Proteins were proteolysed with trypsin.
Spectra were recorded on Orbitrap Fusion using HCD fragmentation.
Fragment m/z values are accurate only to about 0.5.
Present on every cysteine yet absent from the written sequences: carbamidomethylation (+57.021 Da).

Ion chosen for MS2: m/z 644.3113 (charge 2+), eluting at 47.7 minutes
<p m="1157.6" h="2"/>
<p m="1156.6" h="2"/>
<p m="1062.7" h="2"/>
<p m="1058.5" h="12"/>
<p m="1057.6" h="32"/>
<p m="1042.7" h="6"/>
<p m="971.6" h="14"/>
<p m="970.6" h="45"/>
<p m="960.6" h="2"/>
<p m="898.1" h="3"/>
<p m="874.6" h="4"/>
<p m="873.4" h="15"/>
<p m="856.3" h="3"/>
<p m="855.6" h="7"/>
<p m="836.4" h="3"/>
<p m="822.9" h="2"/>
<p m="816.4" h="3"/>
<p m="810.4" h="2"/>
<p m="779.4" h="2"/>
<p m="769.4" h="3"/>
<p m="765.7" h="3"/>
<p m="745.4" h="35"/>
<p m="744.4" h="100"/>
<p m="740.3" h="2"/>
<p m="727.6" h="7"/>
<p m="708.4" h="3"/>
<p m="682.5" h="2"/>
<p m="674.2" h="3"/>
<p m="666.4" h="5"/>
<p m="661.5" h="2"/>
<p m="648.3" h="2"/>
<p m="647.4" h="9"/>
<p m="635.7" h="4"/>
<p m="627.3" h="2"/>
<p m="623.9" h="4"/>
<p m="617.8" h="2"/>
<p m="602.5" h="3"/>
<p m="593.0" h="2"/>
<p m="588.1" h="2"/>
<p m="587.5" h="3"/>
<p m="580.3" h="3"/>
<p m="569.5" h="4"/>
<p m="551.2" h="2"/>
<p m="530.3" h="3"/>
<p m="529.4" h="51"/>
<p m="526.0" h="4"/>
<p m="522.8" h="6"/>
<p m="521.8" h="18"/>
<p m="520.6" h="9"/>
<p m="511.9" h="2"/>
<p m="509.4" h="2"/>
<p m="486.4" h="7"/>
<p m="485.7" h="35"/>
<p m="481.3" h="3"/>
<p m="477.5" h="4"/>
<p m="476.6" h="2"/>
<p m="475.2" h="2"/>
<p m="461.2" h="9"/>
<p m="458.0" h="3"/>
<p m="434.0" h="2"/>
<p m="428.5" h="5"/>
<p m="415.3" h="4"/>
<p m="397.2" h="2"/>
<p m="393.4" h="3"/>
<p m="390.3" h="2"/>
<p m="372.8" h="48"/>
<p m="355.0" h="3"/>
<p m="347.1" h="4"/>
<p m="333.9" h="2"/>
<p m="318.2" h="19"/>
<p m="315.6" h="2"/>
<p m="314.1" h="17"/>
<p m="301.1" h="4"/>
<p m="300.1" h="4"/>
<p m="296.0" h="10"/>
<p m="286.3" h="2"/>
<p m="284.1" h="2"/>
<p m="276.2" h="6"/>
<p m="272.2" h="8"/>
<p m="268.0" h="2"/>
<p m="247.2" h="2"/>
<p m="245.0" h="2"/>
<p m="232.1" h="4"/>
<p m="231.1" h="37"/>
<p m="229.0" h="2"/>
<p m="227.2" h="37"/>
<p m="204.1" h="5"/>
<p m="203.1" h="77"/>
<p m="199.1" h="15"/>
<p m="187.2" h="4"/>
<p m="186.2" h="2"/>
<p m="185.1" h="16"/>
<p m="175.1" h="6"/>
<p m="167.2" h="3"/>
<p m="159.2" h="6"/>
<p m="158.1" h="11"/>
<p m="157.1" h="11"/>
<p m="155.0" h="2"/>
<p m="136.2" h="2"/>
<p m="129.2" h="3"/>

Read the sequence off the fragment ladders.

For the precursor at m/z 644.3113 in charge state 2+, the neutral mass is 1286.608 Da.

y series, read from the C-terminus, starting from water plus a proton (19.018):
y1 175.1: +156.1 = R
y2 276.2: +101.1 = T
y4 461.2: +185.0 = a gap, perhaps A + N, or G + K/Q
y5 647.4: +186.2 = W
y6 744.4: +97.0 = P
y7 873.4: +129.0 = E
y8 970.6: +97.2 = P
y9 1057.6: +87.0 = S
y10 1156.6: +99.0 = V
Spacing between the final y ion and MH+: 131.0 = M

b ions in order from the N-terminus, measured from a proton (1.007):
b2 231.1: +230.1 = a gap, perhaps D + D, or E + T, or M + V
b3 318.2: +87.1 = S
b4 415.3: +97.1 = P

Together the steps give MVSPEPW(185.0 Da)TR, with each open stretch written as its mass.

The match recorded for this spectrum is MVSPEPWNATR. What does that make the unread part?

The gap of 185.0 is NA, calculated 185.080.
The peptide's calculated mass is 1286.608 Da.

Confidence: 99%
Matched peaks: 175.1 is y1+; 276.2 is y2+; 461.2 is y4+; 647.4 is y5+; 744.4 is y6+; 372.8 is y6++; 873.4 is y7+; 970.6 is y8+; 485.7 is y8++; 1057.6 is y9+; 529.4 is y9++; 1156.6 is y10+; 231.1 is b2+; 318.2 is b3+; 415.3 is b4+; 157.1 is y1-H2O+; 158.1 is y1-NH3+; 300.1 is b3-H2O+; 397.2 is b4-H2O+; 203.1 is a2+; 648.3 is y5+ isotope; 745.4 is y6+ isotope; 971.6 is y8+ isotope; 1058.5 is y9+ isotope